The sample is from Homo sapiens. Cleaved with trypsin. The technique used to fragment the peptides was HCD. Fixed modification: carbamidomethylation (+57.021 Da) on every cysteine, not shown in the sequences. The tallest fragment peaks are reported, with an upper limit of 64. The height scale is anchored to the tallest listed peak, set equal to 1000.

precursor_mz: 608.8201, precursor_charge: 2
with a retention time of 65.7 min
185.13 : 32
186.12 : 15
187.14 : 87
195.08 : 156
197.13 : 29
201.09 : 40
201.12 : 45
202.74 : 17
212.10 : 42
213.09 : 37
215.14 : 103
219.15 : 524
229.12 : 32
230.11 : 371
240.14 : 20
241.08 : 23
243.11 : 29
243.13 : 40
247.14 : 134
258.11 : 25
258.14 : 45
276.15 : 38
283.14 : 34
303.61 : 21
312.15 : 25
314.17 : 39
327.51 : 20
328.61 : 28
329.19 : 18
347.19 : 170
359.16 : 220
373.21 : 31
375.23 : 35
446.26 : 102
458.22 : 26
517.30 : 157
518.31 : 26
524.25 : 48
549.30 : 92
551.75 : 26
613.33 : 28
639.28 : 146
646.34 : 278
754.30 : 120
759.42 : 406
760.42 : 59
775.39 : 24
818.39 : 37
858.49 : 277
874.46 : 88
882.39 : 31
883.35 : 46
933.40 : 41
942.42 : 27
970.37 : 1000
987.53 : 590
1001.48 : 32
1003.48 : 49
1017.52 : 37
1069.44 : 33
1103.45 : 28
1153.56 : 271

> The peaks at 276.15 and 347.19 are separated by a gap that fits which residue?
Peak-to-peak difference 71.04; matches alanine (A), residue mass 71.04.

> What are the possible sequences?
TQEVLQ[+0.9840]AVAEK
How sure: 90%

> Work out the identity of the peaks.
  201.09 int(Q[+0.9840]A)
  201.12 int(EV-CO)
  212.10 b2-H2O
  213.09 b2-NH3
  215.14 int(LQ[+0.9840]-CO)
  229.12 int(EV)
  230.11 b2
  243.13 int(LQ[+0.9840])
  258.11 int(QE)
  258.14 y2-H2O
  276.15 y2
  314.17 int(LQ[+0.9840]A)
  329.19 y3-H2O
  347.19 y3
  359.16 b3
  446.26 y4
  458.22 b4
  517.30 y5
  549.30 y10-H2O++
  646.34 y6
  759.42 y7
  858.49 y8
  987.53 y9

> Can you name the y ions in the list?
y2, y3, y4, y5, y6, y7, y8 and y9.

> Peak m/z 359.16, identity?
At m/z 359.16: b3, corresponding to the first 3 residues (TQE), charge 1+.

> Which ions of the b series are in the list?
b2, b3 and b4.

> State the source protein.
A-kinase anchor protein 12 (AKAP12, Q02952), residues 1039 to 1049.